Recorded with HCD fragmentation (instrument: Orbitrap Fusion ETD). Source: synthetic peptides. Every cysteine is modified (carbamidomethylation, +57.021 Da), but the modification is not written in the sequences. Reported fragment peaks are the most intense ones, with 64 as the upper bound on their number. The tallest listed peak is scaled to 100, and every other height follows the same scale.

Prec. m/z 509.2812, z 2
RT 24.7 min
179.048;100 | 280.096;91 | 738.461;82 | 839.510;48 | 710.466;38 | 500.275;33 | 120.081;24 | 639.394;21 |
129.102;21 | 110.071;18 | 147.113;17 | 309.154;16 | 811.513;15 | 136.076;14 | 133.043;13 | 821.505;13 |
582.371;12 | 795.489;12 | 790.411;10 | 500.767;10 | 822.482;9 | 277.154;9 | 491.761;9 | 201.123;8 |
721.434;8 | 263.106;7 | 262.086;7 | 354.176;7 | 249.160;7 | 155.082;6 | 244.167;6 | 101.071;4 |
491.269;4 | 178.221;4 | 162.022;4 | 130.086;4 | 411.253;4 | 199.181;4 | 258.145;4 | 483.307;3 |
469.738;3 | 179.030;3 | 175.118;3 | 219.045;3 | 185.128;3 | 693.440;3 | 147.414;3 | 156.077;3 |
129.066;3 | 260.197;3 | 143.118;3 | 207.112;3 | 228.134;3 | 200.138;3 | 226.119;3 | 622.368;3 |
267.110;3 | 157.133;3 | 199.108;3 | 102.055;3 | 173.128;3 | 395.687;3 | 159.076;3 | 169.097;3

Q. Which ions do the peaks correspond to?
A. {"y1": 179.048, "y2": 280.096, "b7": 738.461, "b8": 839.510, "a7": 710.466, "precursor-H2O 2+": 500.275, "b6": 639.394, "a8": 811.513, "imm(C(cam))": 133.043, "b8-H2O": 821.505, "b5": 582.371, "precursor-NH3 2+": 500.767, "b8-NH3": 822.482, "int VT": 201.123, "b7-NH3": 721.434, "y2-H2O": 262.086, "a1": 101.071, "b8-H2O 2+": 411.253, "int GVT": 258.145, "b4": 483.307, "b2": 228.134, "a2": 200.138, "b6-NH3": 622.368, "int VT-CO": 173.128}

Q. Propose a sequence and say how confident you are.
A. QVRVVGVTC
Confidence: confident

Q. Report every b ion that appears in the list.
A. b2, b4, b5, b6, b7 and b8.